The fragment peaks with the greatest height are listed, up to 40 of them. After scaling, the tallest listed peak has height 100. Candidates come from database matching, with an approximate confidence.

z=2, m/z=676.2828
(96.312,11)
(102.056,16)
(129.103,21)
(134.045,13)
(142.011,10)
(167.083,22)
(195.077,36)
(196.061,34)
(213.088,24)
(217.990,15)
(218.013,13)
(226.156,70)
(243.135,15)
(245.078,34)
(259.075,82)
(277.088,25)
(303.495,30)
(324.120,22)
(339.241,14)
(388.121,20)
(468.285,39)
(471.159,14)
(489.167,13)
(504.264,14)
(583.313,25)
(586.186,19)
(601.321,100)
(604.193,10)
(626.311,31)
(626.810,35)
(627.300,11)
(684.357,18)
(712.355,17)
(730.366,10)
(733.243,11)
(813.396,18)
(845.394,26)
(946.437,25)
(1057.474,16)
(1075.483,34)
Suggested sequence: EM(ox)ETDEPKIED, 99%
Molecular formula: C54H86N12O26S
Calculated mass: 1350.5497 Da
Mass error: +1.0 ppm
Protein: Heat shock protein 83 (Hsp83, P02828)
Neutral mass: 1350.551 Da
Termini: one end was not made by the enzyme
Residues the ladder does not order: E1-M2, K8-E10
Fragment ions: 102.056 is a1, 134.045 is y1, 213.088 is b2-64, 226.156 is internal-PK, 243.135 is internal-IE, 245.078 is y2-18, 259.075 is b2-18, 277.088 is b2, 339.241 is internal-PKI, 388.121 is b3-18, 468.285 is internal-EPKI, 489.167 is b4-18, 504.264 is y4, 583.313 is y5-18, 601.321 is y5, 604.193 is b5-18, 712.355 is y6-18, 730.366 is y6, 733.243 is b6-18, 845.394 is y7, 946.437 is y8, 1057.474 is y9-18, 1075.483 is y9

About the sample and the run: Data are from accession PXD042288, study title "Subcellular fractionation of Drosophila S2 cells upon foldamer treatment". The sample under study is from Drosophila melanogaster. The proteins had been digested by trypsin. Instrument: Q Exactive HF; fragmentation: HCD.